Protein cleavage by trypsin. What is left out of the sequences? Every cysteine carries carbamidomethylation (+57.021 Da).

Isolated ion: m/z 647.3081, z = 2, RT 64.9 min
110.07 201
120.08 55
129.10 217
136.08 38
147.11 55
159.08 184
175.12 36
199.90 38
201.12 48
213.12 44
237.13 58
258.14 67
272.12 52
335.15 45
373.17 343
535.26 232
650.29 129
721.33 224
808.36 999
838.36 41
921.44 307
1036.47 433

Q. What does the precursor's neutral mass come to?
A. It is 1292.602 Da, since (m/z − 1.00728) × 2 gives that value.

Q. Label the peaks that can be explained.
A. 175.12 is y1+ +R, 335.15 is y2+ +C, 535.26 is y4+ +TV, 650.29 is y5+ +D, 721.33 is y6+ +A, 808.36 is y7+ +S, 921.44 is y8+ +I, 1036.47 is y9+ +D, 159.08 is b2+ +TG, 258.14 is b3+ +V, 373.17 is b4+ +D, 201.12 is IS internal, 272.12 is GVD internal

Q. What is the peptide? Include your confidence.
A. TGVDISADTVCR, very high

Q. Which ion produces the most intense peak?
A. That peak, m/z 808.36, is y7+: the last 7 residues (SADTVCR), charge 1+.